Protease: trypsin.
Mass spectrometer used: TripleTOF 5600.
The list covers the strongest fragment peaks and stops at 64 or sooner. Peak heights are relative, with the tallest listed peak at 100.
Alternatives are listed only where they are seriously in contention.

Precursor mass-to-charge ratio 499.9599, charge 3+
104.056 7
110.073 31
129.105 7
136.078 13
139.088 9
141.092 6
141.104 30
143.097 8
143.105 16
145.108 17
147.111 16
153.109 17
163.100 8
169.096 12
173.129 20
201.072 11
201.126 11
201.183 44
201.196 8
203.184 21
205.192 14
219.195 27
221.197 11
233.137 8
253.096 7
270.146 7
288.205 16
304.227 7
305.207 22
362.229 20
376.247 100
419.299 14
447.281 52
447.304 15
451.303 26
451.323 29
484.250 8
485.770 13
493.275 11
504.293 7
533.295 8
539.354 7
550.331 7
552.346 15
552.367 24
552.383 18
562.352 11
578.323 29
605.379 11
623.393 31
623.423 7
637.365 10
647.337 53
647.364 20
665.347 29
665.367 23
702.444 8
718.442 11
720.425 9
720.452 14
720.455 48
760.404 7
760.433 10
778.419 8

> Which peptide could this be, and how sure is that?
* [+304.2054]-AAMSLPATK[+304.2054] (firm, 99%)

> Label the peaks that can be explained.
ion	m/z
y(1)	451.323
y(2)	552.367
y(3)	623.393
y(4)	720.455
b(1)	376.247
b(2)	447.281
b(3)	578.323
b(4)	665.367
y(4)-H2O	702.444
b(4)-H2O	647.337
b(5)-H2O	760.433
a(2)	419.299
a(3)	550.331
a(4)	637.365
internal PAT	270.146

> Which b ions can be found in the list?
b1, b2, b3 and b4.

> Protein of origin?
Chorismate synthase (Ahy_B06g080762, A0A444YJ24), residues 764 to 772; it is shared, with other genes numbering 2.

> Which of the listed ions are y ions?
y1, y2, y3 and y4.

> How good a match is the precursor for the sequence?
From the calculated m/z, 499.9688, an error of -17.8 ppm follows.